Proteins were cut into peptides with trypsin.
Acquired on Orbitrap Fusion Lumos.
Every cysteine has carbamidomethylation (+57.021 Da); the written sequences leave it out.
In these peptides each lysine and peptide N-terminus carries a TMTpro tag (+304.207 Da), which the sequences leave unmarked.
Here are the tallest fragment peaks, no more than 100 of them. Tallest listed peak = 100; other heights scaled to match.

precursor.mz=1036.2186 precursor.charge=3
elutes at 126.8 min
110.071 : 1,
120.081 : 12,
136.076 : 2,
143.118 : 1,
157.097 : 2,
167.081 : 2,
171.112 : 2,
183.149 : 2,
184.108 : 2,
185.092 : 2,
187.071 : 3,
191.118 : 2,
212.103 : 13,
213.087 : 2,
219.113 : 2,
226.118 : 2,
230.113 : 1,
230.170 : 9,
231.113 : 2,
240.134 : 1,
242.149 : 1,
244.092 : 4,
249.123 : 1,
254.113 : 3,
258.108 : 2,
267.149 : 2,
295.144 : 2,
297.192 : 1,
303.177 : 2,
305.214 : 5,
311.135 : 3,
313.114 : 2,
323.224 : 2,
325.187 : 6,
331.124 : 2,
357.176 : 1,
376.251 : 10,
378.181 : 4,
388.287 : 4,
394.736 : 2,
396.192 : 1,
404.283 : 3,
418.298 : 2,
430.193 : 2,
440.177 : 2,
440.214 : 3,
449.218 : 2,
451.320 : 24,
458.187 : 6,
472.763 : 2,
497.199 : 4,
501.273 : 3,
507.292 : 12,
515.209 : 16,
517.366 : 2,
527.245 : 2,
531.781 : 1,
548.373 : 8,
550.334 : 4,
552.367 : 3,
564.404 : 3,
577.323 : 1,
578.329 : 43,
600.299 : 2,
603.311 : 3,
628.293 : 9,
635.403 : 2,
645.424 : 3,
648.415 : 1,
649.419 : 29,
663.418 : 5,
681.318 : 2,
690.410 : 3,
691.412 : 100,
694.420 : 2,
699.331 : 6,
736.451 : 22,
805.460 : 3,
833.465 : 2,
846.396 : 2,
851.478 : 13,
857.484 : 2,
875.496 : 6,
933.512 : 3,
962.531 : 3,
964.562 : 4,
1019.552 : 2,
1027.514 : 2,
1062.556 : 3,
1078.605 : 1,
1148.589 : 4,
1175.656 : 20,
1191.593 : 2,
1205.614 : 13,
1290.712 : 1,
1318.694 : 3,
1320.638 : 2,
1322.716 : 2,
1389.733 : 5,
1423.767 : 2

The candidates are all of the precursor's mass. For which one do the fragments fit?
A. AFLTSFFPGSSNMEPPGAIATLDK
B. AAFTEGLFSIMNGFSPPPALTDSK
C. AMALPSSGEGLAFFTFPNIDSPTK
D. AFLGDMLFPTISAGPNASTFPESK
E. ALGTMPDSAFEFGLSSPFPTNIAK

Result: C, AMALPSSGEGLAFFTFPNIDSPTK. A count of matched b and y ions gives 2 for A, 2 for B, 21 for C, 2 for D and 4 for E.

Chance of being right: 0.99
Peak identities: 120.08 = F immonium | 143.12 = internal GL-CO | 157.10 = internal PS-CO | 167.08 = internal PS-H2O | 171.11 = internal GL | 184.11 = internal PN-CO | 185.09 = internal PS | 187.07 = internal GE | 191.12 = internal AF-CO | 212.10 = internal PN | 219.11 = internal AF | 231.11 = internal FT-H2O | 242.15 = internal GLA | 244.09 = internal GEG | 249.12 = internal FT | 267.15 = internal FF-CO | 295.14 = internal FF | 305.21 = tag ion | 325.19 = internal PNI | 331.12 = internal SGEG | 357.18 = internal GEGL | 376.25 = b1 | 378.18 = internal FFT-H2O | 396.19 = internal FFT | 430.19 = internal NIDS | 440.21 = internal PNID | 451.32 = y1 | 458.19 = internal PSSGE | 507.29 = b2 | 515.21 = internal PSSGEG | 527.25 = internal PNIDS | 550.33 = a3 | 552.37 = y2 | 578.33 = b3 | 649.42 = y3 | 663.42 = a4 | 691.41 = b4 | 736.45 = y4 | 833.47 = y5-H2O | 851.48 = y5 | 857.48 = b6-H2O | 875.50 = b6 | 962.53 = b7 | 964.56 = y6 | 1019.55 = b8 | 1078.61 = y7 | 1148.59 = b9 | 1175.66 = y8 | 1205.61 = b10 | 1318.69 = b11 | 1322.72 = y9 | 1389.73 = b12 | 1423.77 = y10